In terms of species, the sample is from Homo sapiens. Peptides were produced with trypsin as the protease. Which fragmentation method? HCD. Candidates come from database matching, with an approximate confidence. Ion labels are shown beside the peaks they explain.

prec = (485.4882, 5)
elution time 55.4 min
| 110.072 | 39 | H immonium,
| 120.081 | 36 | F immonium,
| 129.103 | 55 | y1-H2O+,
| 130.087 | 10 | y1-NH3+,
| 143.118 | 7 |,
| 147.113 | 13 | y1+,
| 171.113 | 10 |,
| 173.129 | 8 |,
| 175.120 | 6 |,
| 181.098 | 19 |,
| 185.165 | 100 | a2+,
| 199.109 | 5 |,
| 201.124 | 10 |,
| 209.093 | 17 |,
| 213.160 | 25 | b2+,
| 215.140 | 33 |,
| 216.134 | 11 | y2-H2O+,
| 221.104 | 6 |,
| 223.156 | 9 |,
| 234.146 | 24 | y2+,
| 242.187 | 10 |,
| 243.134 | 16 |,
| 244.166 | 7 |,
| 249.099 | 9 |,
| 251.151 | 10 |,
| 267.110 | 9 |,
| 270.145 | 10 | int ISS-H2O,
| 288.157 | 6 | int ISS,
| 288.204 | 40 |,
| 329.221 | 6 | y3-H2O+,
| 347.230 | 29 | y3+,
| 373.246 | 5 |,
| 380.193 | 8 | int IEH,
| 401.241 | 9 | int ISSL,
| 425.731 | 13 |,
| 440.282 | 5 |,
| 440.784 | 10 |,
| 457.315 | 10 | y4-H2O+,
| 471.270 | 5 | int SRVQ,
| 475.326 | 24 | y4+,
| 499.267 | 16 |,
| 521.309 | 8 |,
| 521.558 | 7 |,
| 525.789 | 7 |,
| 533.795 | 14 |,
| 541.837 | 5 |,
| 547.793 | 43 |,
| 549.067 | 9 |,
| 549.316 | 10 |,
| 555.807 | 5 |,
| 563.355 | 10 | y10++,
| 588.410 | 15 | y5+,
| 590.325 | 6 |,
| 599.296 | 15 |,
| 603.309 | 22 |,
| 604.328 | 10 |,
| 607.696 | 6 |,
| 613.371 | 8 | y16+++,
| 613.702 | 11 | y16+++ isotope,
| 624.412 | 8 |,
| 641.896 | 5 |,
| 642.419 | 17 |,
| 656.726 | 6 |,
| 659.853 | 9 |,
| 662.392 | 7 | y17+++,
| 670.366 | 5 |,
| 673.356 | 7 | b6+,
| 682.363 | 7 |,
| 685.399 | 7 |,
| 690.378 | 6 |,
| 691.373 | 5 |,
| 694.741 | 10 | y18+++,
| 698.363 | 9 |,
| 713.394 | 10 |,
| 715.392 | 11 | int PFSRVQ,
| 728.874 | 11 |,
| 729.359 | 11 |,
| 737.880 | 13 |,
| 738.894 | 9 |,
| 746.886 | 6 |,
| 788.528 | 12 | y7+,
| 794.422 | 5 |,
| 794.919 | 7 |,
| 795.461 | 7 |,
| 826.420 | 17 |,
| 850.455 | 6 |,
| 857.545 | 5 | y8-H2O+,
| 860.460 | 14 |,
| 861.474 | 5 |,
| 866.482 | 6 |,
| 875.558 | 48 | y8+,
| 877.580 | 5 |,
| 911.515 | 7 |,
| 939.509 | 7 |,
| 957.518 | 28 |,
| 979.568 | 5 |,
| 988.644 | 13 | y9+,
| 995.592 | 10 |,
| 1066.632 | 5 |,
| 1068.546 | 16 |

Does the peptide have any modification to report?
None.

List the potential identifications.
1) VIEPFSRVQIEHISSLIKLSK (firm)

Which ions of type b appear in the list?
b2 and b6.

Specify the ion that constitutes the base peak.
The ion a2+ gives the peak at m/z 185.165; it corresponds to the first 2 residues (VI), charge 1+, minus CO.